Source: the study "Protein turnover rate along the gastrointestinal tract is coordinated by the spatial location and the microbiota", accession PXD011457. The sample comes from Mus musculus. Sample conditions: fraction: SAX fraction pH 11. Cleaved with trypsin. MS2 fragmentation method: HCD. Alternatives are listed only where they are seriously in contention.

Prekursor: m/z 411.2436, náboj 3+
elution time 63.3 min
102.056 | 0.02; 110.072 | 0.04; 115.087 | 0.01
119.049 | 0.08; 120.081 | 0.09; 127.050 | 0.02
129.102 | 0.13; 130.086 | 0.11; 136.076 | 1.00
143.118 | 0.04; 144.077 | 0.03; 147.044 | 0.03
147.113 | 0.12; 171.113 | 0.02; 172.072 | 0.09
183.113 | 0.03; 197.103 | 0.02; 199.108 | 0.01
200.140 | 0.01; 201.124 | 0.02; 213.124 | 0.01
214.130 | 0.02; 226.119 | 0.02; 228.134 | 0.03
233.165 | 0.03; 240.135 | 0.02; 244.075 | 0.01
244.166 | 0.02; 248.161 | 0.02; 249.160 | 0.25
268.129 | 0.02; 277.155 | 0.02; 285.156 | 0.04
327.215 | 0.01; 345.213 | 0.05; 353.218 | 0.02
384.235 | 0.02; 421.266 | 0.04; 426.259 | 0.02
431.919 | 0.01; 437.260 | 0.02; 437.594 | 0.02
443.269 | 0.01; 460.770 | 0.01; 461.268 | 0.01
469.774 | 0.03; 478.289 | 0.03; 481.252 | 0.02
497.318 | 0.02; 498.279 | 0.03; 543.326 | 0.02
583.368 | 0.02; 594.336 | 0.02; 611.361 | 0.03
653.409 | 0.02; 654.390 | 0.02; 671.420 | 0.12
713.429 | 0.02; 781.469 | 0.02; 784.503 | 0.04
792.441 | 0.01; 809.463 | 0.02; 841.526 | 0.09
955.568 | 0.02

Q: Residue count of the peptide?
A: Length: 11 residues.

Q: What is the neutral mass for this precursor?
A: Applying (m/z − 1.00728) × 3 yields 1230.709 Da.

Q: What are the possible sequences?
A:
1. YLNGLGRLPTK: 99%

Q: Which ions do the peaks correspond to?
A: y1-H2O at 129.10, y1-NH3 at 130.09, imm Y at 136.08, int(GL-CO) at 143.12, int(NG-CO) at 144.08, y1 at 147.11, int(GL) at 171.11, int(NG) at 172.07, int(PT) at 199.11, int(LN-CO) at 200.14, int(GR) at 214.13, int(LN) at 228.13, y2 at 248.16, a2 at 249.16, b2 at 277.16, int(LNG) at 285.16, int(LGR) at 327.22, y3 at 345.21, int(GLGR) at 384.24, y8²⁺ at 421.27, y9-NH3²⁺ at 469.77, y9²⁺ at 478.29, y6-H2O at 653.41, y6-NH3 at 654.39, y6 at 671.42, y7 at 784.50, y8 at 841.53, y9 at 955.57

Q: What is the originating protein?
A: E3 SUMO-protein ligase PIAS4 (Pias4, Q9JM05), residues 108 to 118.

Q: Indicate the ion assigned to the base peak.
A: The ion imm Y gives the peak at m/z 136.076; it corresponds to the immonium ion of tyrosine.

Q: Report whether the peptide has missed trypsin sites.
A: After R7; 1 in total.

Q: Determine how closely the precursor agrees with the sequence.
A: Error +0.4 ppm vs. calculated m/z 411.2434.